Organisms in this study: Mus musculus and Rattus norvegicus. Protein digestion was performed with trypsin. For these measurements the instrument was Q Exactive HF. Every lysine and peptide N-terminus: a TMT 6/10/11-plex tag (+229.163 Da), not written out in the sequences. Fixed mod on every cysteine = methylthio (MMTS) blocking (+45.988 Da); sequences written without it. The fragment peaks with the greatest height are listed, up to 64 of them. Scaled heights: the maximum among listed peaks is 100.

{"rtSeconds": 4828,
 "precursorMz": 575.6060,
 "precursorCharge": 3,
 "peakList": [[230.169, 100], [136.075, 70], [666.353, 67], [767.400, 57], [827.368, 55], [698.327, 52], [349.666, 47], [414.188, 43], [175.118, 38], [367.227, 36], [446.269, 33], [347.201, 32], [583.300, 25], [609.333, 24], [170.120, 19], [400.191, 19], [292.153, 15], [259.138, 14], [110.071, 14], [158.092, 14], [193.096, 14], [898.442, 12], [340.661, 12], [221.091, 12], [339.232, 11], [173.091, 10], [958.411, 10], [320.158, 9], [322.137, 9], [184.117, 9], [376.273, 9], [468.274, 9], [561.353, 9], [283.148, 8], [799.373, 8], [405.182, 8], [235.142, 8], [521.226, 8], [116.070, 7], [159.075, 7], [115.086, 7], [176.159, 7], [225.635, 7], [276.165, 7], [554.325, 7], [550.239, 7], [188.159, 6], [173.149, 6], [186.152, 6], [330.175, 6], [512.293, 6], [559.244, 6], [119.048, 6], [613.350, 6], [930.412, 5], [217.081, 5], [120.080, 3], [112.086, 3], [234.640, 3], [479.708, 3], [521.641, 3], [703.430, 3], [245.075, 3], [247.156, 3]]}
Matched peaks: 175.118 y1 +R, 276.165 y2 +T, 347.201 y3 +A, 446.269 y4 +V, 609.333 y5 +Y, 666.353 y6 +G, 767.400 y7 +T, 898.442 y8 +M, 367.227 b1 +H, 184.117 b1++, 468.274 b2 +T, 234.640 b2++, 583.300 b3 +D, 292.153 b3++, 698.327 b4 +D, 349.666 b4++, 827.368 b5 +E, 414.188 b5++, 958.411 b6 +M, 479.708 b6++, 158.092 y1-NH3, 259.138 y2-NH3, 330.175 y3-NH3, 225.635 b2-H2O++, 283.148 b3-H2O++, 340.661 b4-H2O++, 405.182 b5-H2O++, 521.226 b7-H2O++, 339.232 a1, 799.373 a5, 930.412 a6, 159.075 TG internal, 173.091 AT internal, 193.096 GY-CO internal, 217.081 TD internal, 221.091 GY internal, 245.075 DE internal, 320.158 GYV internal, 322.137 TGY internal, 110.071 immonium H, 112.086 immonium R-NH3, 136.075 immonium Y, 230.169 whole tag
Peptide: HTDDEMTGYVATR
How sure: 99%
Error: -4.4 ppm | Matched intensity: 86% | Backbone bonds with an ion: 12 of 12 | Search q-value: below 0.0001 | Measured neutral mass: 1723.796 Da | Residues the ladder does not order: none